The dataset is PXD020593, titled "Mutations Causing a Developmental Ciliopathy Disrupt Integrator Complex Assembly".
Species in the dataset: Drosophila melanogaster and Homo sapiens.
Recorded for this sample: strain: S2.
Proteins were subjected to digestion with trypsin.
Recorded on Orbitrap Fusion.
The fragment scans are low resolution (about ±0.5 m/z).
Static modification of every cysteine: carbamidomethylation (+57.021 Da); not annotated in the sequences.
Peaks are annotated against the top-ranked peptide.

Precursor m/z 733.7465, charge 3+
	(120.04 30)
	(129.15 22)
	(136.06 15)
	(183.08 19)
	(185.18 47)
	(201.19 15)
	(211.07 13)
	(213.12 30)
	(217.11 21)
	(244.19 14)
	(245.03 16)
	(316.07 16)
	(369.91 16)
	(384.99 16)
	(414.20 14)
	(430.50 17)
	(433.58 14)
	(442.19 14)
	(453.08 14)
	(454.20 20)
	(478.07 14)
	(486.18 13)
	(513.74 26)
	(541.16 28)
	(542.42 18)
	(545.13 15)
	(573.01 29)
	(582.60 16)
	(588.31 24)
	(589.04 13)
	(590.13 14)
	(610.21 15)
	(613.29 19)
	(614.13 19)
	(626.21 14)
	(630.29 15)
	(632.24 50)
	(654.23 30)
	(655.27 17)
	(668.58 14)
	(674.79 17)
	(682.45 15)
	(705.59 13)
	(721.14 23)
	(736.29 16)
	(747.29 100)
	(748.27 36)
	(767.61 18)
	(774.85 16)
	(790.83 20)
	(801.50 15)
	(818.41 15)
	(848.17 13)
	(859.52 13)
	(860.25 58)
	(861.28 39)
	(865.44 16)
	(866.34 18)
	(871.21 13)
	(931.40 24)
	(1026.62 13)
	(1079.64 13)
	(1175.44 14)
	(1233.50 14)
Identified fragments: 384.99 = y3 +PLR | 545.13 = y4 +C | 632.24 = y5 +S | 747.29 = y6 +N(deam) | 860.25 = y7 +L | 931.40 = y8 +A | 1175.44 = y10 +PF | 588.31 = y10²⁺ | 213.12 = b2 +VL | 541.16 = b6 | 654.23 = b7 +L | 767.61 = b8 +L | 866.34 = b9 +V | 185.18 = a2 | 120.04 = F immonium | 748.27 = y6 13C | 861.28 = y7 13C
First choice: VLASGLLLVTGPFALN(deam)SCPLR
Reliability: very strong
Precursor mass error: +2.0 ppm | Explained intensity: 43% | Backbone bonds with an ion: 12 of 20 | Protein match: Large ribosomal subunit protein eL6 (RpL6, Q9V9W3) | Residues: 137-157 | Protein's organism: Drosophila melanogaster | Residues whose order the peaks leave open: V1-L2, A3-L6, T10-G11, P12-F13, P19-R21